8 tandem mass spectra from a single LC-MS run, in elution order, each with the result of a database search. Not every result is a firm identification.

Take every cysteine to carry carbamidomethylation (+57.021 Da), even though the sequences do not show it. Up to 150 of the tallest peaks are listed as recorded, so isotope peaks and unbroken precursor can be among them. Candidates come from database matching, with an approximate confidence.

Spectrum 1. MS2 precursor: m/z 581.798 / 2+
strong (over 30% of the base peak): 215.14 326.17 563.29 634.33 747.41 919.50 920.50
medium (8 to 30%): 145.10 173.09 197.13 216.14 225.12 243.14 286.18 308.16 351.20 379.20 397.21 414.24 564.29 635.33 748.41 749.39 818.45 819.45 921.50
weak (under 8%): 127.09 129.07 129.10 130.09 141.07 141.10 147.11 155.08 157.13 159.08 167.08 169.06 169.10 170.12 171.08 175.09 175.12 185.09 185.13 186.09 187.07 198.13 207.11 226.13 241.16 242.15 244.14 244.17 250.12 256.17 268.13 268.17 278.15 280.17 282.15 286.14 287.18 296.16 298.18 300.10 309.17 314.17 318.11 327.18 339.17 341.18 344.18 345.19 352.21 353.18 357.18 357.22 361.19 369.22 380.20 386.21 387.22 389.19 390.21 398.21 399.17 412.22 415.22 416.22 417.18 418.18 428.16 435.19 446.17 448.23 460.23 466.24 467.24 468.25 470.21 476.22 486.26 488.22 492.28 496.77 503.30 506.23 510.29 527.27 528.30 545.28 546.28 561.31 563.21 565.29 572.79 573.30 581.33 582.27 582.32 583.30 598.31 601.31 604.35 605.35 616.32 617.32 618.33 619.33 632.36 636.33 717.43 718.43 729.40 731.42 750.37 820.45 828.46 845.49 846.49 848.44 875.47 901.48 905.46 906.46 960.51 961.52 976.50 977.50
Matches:
1) W[Oxidation]DQLTLSQR (prob. 40%)
2) something else (prob. 60%)
Measured neutral mass: 1161.581 Da
Peaks accounted for: precursor-H2O++ = 572.79, y6 = 717.43, y5 = 604.35, a1 = 175.09, precursor-H2O++ isotope = 573.30, y8 = 960.51, y7 = 845.49, y3 = 390.21, b2-H2O = 300.10, y4 = 503.30, y8 isotope = 961.52, b3-H2O = 428.16, y6 isotope = 718.43, b3 = 446.17, y1 = 175.12, y7 isotope = 846.49, y5 isotope = 605.35, y7-NH3 = 828.46, b2 = 318.11

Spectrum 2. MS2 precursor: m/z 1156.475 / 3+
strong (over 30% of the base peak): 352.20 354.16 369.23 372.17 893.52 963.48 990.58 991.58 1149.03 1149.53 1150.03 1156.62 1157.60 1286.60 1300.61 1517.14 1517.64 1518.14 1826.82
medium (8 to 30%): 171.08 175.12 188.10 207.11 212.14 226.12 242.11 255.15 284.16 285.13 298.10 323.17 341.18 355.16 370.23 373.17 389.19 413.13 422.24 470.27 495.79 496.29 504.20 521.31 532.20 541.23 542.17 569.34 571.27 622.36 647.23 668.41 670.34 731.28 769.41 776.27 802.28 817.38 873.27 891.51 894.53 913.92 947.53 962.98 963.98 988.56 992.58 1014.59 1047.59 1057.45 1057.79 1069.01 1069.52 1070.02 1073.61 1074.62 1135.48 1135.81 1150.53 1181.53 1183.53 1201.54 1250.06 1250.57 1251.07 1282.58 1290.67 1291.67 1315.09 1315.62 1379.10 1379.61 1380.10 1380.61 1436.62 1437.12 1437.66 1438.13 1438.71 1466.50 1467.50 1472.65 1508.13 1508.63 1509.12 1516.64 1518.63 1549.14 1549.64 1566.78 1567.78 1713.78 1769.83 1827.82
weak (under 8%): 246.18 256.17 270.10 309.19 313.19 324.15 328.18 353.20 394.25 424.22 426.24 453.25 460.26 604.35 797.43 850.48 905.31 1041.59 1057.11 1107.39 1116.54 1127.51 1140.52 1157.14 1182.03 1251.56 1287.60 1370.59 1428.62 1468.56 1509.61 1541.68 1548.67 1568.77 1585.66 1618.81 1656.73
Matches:
1) SFHCDEESDCPDRSDEFGCM[Oxidation]PPQVVTPPR (prob. 65%)
2) SFHCDEESDCP[Oxidation]DRSDEFGCMPPQVVTPPR (prob. 20%)
Measured neutral mass: 3466.403 Da
Peaks accounted for for the leading candidate: y9 = 990.58, b3 = 372.17, b3-H2O = 354.16, y3 = 369.23, y9 isotope = 991.58, y8 = 893.52, y3-NH3 = 352.20, a2 = 207.11, y4 = 470.27, y1 = 175.12, y9++ = 495.79, y14-CH4SO = 1566.78, y6 = 668.41, y5 = 569.34, y8 isotope = 894.53, y12-CH4SO = 1290.67, y14-CH4SO isotope = 1567.78, int. HCD = 413.13, b3-H2O isotope = 355.16, b3 isotope = 373.17, b5 = 647.23, int. PPQ = 323.17, y10-CH4SO = 1073.61, y2-NH3 = 255.15, y9 2nd isotope = 992.58, int. PPQV = 422.24, y12-CH4SO isotope = 1291.67, b6 = 776.27, b4 = 532.20, y3 isotope = 370.23, y9++ isotope = 496.29, int. PPQVVT = 622.36, int. PPQVV = 521.31, a4 = 504.20, y10-CH4SO isotope = 1074.62, int. HCDE = 542.17, y14-CH4SO 2nd isotope = 1568.77, y3-NH3 isotope = 353.20, b7 = 905.31, y4-NH3 = 453.25

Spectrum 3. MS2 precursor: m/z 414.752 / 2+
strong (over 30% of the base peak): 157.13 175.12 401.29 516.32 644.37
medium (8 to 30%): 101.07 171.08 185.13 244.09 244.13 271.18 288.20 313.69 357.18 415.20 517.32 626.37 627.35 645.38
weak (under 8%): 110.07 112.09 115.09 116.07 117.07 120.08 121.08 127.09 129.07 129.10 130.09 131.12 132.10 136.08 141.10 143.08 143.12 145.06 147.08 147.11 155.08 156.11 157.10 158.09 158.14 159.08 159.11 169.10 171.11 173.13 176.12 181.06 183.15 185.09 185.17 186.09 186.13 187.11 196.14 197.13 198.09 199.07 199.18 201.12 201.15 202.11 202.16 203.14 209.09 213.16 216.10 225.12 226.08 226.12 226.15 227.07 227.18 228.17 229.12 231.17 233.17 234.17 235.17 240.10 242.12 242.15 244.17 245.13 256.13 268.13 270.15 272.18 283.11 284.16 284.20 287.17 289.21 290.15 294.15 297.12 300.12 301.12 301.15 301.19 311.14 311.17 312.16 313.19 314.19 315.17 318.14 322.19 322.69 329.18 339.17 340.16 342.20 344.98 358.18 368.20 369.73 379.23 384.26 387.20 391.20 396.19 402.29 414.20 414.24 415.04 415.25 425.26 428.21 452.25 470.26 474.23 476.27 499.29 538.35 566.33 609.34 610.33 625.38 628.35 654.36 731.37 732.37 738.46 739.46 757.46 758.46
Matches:
1) ALQDILR (prob. 99%)
Mods: none
Measured neutral mass: 827.489 Da
Stretches of unproven order: none
Peaks accounted for: y5 = 644.37, a2 = 157.13, y4 = 516.32, y1 = 175.12, y3 = 401.29, y5-NH3 = 627.35, y5 isotope = 645.38, y5-H2O++ = 313.69, b2 = 185.13, y2 = 288.20, imm. Q = 101.07, y5-H2O = 626.37, y4 isotope = 517.32, int. QD = 244.09, y2-NH3 = 271.18, int. LQD = 357.18, y5-NH3 isotope = 628.35, y5-H2O++ isotope = 314.19, y3 isotope = 402.29, int. DI-CO = 201.12, a2 isotope = 158.14, y6 = 757.46, y1-NH3 = 158.09, int. LQ = 242.15, int. DI = 229.12, y4-NH3 = 499.29, int. QD-CO = 216.10, y6 isotope = 758.46, y1 isotope = 176.12, int. IL-CO = 199.18, int. IL = 227.18, int. LQDI = 470.26, y3-NH3 = 384.26, y2 isotope = 289.21, y6++ = 379.23, b4 = 428.21, y2-NH3 isotope = 272.18, imm. R-NH3 = 112.09, b3 = 313.19, int. LQD isotope = 358.18, b2 isotope = 186.13, int. DIL = 342.20

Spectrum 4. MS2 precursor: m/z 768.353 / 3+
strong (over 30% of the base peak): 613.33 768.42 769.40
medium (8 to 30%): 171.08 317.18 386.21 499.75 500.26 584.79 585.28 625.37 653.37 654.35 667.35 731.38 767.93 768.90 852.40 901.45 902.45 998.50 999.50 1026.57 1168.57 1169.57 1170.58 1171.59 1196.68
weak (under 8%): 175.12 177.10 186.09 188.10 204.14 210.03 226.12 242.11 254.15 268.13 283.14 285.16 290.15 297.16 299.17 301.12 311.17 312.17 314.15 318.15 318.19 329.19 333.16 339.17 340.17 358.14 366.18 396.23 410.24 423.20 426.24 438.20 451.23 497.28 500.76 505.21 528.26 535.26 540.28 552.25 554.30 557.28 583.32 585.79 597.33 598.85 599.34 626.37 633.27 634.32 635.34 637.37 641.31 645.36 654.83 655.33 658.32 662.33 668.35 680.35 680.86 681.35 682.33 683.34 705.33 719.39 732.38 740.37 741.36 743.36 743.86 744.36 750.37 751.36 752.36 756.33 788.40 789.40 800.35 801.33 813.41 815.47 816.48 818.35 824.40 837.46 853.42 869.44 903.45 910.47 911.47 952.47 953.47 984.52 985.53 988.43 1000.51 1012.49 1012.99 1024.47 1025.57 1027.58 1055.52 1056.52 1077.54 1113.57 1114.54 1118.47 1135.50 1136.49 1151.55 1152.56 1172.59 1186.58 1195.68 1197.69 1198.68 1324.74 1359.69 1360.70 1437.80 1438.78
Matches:
1) GDQGFQGQP[Oxidation]GFP[Oxidation]GPP[Oxidation]GPP[Oxidation]GFP[Oxidation]GK (prob. 70%)
2) something else (prob. 30%)
Measured neutral mass: 2302.037 Da
Peaks accounted for: y10++ = 499.75, y12 = 1168.57, y3 = 317.18, y9 = 901.45, y12 isotope = 1169.57, y10++ isotope = 500.26, y12++ = 584.79, y7 = 731.38, y10 = 998.50, y9 isotope = 902.45, y10 isotope = 999.50, y11 = 1055.52, int. P[Oxidation]GP = 268.13, y15++ = 743.36, y8 = 788.40, y7 isotope = 732.38, y11 isotope = 1056.52, int. P[Oxidation]GF = 318.15, y15++ isotope = 743.86, y10 2nd isotope = 1000.51, y6 = 634.32, y10++ 2nd isotope = 500.76, y3-H2O = 299.17, b8 = 818.35, int. P[Oxidation]GPP[Oxidation]G = 438.20, b11 = 1135.50, y8 isotope = 789.40, y9 2nd isotope = 903.45, y3 isotope = 318.19, y9++ = 451.23, b3 = 301.12, b10 = 988.43, int. QGQ = 314.15, b6 = 633.27, b5 = 505.21, y12-NH3 = 1151.55, y12-NH3 isotope = 1152.56, y2 = 204.14, y11++ = 528.26, int. P[Oxidation]GPP[Oxidation]GP = 535.26, y13++ = 658.32, b4 = 358.14, int. QGF = 333.16

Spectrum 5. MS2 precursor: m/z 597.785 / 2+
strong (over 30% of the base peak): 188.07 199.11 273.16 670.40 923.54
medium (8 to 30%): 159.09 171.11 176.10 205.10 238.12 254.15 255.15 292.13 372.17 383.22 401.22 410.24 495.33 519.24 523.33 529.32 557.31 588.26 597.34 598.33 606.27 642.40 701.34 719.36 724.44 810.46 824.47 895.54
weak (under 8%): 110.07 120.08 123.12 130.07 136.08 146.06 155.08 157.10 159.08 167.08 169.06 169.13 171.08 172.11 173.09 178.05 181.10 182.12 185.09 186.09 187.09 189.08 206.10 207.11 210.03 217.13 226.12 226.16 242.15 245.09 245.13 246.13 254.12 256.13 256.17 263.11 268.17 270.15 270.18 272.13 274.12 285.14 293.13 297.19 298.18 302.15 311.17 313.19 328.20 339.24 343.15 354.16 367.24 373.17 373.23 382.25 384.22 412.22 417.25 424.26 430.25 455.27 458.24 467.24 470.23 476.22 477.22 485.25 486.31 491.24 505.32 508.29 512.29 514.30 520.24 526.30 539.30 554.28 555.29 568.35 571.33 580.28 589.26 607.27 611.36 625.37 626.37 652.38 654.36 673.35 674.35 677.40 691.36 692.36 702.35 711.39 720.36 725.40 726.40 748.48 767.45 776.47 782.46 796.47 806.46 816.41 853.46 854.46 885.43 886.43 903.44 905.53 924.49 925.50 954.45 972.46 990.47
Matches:
1) SFHFSLPSSW (prob. 99%)
Mods: none
Measured neutral mass: 1193.555 Da
Stretches of unproven order: S1-H3
Peaks accounted for: y1 = 205.10, b6-H2O = 701.34, y2 = 292.13, b3 = 372.17, imm. W = 159.09, b6 = 719.36, b5 = 606.27, b5-H2O = 588.26, b4 = 519.24, b6-H2O isotope = 702.35, y4 = 476.22, b3-H2O = 354.16, imm. F = 120.08, b6 isotope = 720.36, imm. H = 110.07, a6 = 691.36, y2-H2O = 274.12, int. PSS-H2O = 254.12, a4 = 491.24, b5 isotope = 607.27, a2 = 207.11, b3 isotope = 373.17, int. HFSL = 485.25, b5-H2O isotope = 589.26, b4 isotope = 520.24, b8-H2O = 885.43, y2 isotope = 293.13, y1-H2O = 187.09, y1 isotope = 206.10, int. PSS = 272.13, b9-H2O = 972.46, a6 isotope = 692.36, y4 isotope = 477.22, b7 = 816.41, b8 = 903.44, b8-H2O isotope = 886.43, int. SLP = 298.18, b9 = 990.47

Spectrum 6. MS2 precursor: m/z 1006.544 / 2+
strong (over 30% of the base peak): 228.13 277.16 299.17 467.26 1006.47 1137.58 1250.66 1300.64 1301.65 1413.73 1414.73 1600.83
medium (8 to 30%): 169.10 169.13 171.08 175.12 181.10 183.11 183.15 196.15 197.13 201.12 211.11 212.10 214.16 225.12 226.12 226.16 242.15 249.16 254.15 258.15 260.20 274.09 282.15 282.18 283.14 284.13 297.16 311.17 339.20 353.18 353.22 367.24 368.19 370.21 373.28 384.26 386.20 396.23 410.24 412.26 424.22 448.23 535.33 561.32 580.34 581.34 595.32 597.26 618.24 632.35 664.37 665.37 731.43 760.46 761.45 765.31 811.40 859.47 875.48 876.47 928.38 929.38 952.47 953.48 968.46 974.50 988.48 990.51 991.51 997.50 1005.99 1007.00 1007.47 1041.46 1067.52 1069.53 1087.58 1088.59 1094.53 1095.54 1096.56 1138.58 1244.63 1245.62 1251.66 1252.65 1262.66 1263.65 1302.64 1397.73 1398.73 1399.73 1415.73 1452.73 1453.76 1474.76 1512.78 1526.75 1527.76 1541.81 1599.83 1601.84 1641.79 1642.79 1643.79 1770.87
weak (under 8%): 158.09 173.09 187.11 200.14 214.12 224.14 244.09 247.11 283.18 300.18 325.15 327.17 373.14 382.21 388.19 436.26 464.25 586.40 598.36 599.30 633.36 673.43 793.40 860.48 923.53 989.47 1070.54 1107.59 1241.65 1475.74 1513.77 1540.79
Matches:
1) LNAISVLYFDDSSNVILK picked at isotope +1 (prob. 99%)
Mods: none
Measured neutral mass: 2011.073 Da (M+1 peak)
Stretches of unproven order: L1-N2, N14-V15, L17-K18
Peaks accounted for: b3 = 299.17, b2 = 228.13, y11 isotope = 1301.65, y11 = 1300.64, y14 isotope = 1600.83, y12 = 1413.73, y10 = 1137.58, y12 isotope = 1414.73, y14 = 1599.83, y10 isotope = 1138.58, y9 = 990.51, y8 = 875.48, y7 = 760.46, y3 = 373.28, b4 = 412.26, y12 2nd isotope = 1415.73, y9 isotope = 991.51, int. LYF = 424.22, b6-H2O = 580.34, a4 = 384.26, b2-NH3 = 211.11, y2 = 260.20, y11 2nd isotope = 1302.64, y13 = 1512.78, b6-NH3 = 581.34, int. NAIS = 386.20, y14 2nd isotope = 1601.84, b3-NH3 = 282.15, b3 isotope = 300.18, b6 = 598.36, a2 = 200.14, y5 = 586.40, int. SSNV = 388.19, y6 = 673.43

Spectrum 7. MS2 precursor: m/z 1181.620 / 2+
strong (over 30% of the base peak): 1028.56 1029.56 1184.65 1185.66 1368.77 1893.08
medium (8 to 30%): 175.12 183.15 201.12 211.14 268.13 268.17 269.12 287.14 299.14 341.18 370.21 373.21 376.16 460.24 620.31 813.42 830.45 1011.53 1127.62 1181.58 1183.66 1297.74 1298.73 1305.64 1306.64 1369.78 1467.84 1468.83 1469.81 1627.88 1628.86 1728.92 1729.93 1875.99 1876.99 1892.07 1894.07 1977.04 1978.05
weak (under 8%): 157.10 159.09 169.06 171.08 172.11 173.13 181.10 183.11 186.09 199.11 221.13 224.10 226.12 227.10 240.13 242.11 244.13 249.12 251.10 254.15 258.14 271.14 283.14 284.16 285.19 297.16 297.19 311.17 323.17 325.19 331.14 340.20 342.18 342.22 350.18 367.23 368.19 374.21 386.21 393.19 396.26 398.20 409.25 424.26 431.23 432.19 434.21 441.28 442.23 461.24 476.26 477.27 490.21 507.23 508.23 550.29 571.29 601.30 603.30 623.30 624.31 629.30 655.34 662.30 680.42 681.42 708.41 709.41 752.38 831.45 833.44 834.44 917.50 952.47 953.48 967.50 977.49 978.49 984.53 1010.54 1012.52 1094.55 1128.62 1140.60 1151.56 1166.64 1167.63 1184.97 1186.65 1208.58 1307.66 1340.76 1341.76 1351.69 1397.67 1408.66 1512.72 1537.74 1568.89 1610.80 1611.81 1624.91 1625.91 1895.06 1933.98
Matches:
1) GQTVTFTCVAIGVPTPIINW[Dioxidation]R (prob. 90%)
Mods: dioxidation on W20
Measured neutral mass: 2361.225 Da
Stretches of unproven order: G1-Q2, P14-T15, P16-I17
Peaks accounted for: y10 = 1184.65, y8 = 1028.56, y10 isotope = 1185.66, y12 = 1368.77, y8 isotope = 1029.56, y11 = 1297.74, y12 isotope = 1369.78, y15 = 1728.92, b3-H2O = 269.12, y14 = 1627.88, y6 = 830.45, y13 = 1467.84, y13 isotope = 1468.83, y15 isotope = 1729.93, y11 isotope = 1298.73, y9 = 1127.62, y2-NH3 = 376.16, y17 isotope = 1978.05, y8-NH3 = 1011.53, y16 = 1875.99, y17 = 1977.04, b3 = 287.14, y16 isotope = 1876.99, y1 = 175.12, int. PI-CO = 183.15, y4 = 620.31, y6-NH3 = 813.42, int. PI = 211.14, int. TV = 201.12, y3 = 507.23, imm. W = 159.09, b2 = 186.09, b4-H2O = 368.19, y3-NH3 = 490.21, y9 isotope = 1128.62, y6 isotope = 831.45, y10-NH3 = 1167.63, y4-NH3 = 603.30, int. PT = 199.11, int. TF = 249.12, y10 2nd isotope = 1186.65, y2 = 393.19, y8-H2O = 1010.54, int. TCVA = 432.19, int. TV-CO = 173.13, int. IGVP = 367.23, int. GV = 157.10, int. PTPI = 409.25, b2-NH3 = 169.06, b4 = 386.21, int. GVP = 254.15, int. PT-H2O = 181.10, y10-H2O = 1166.64, int. TF-CO = 221.13, y3 isotope = 508.23, int. TV-H2O = 183.11

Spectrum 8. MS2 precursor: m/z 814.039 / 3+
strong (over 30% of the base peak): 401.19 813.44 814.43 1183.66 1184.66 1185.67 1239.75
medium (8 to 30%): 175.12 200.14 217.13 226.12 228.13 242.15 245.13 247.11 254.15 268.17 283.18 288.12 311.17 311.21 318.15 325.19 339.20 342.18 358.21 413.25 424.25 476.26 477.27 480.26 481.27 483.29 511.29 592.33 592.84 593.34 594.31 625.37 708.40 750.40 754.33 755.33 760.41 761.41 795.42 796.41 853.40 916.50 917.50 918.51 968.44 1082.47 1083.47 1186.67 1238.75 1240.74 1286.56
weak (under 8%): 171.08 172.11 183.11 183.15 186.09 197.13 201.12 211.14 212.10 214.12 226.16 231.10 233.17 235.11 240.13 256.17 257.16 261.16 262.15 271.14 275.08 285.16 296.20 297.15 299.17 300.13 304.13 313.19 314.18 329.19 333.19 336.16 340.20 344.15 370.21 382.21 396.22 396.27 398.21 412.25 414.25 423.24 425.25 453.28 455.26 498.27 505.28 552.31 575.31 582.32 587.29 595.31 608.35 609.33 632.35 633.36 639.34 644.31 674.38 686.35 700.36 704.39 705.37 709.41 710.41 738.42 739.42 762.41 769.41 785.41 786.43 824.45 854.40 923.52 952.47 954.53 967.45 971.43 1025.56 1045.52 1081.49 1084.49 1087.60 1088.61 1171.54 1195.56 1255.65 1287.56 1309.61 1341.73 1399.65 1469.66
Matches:
1) FSTMPFLFCNINN[Deamidated]VCNFASR (prob. 65%)
2) FSTMPFLFCNIN[Deamidated]NVCNFASR (prob. 30%)
Measured neutral mass: 2439.095 Da
Peaks accounted for for the leading candidate: y6 = 754.33, y9 = 1082.47, b3-H2O = 318.15, y9 isotope = 1083.47, y2-NH3 = 245.13, y4 = 480.26, y8 = 968.44, y1 = 175.12, y7 = 853.40, y5 = 594.31, b3 = 336.16, y7 isotope = 854.40, b2 = 235.11, y10 = 1195.56, y3 = 333.19, y2 = 262.15, y11 = 1309.61

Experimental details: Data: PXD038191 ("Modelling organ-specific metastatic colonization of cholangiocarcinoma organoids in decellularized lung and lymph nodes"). Origin (species): Homo sapiens. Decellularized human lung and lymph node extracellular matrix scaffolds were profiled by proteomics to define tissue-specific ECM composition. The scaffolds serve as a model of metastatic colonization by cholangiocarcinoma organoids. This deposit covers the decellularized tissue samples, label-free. Recorded for this sample: material: decellularized lung tissue. Proteolysis: trypsin. These are HCD spectra acquired on Orbitrap Fusion Lumos.